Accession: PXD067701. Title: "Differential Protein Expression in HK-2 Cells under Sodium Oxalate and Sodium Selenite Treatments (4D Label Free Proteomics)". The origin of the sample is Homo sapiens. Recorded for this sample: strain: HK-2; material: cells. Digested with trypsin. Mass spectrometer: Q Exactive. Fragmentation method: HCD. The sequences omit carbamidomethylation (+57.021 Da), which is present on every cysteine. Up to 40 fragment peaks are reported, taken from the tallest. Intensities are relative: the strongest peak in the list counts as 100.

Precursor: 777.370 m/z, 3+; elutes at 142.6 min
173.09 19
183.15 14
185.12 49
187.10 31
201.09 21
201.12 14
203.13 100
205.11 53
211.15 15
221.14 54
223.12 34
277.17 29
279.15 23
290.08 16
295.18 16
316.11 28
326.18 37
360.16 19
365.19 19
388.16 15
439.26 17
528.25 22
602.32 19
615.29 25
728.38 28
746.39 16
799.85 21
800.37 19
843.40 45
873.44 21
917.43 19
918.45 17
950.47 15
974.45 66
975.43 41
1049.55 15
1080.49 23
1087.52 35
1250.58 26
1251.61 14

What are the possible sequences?
- AEDYPIDLYYLMDLSYSMK	confident

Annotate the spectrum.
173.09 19 a2
183.15 14 ?
185.12 49 ?
187.10 31 ?
201.09 21 b2
201.12 14 ?
203.13 100 ?
205.11 53 ?
211.15 15 ?
221.14 54 ?
223.12 34 ?
277.17 29 ?
279.15 23 ?
290.08 16 ?
295.18 16 ?
316.11 28 b3
326.18 37 internal PID
360.16 19 internal LMD
365.19 19 y3
388.16 15 ?
439.26 17 internal PIDL
528.25 22 y4
602.32 19 ?
615.29 25 y5
728.38 28 y6
746.39 16 ?
799.85 21 ?
800.37 19 ?
843.40 45 y7
873.44 21 ?
917.43 19 b8
918.45 17 ?
950.47 15 ?
974.45 66 y8
975.43 41 ?
1049.55 15 ?
1080.49 23 b9
1087.52 35 y9
1250.58 26 y10
1251.61 14 ?

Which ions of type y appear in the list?
y3, y4, y5, y6, y7, y8, y9 and y10.

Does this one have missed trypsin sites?
None present.

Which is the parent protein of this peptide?
Integrin beta-1 (ITGB1, P05556), residues 138 to 156.

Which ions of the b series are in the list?
b2, b3, b8 and b9.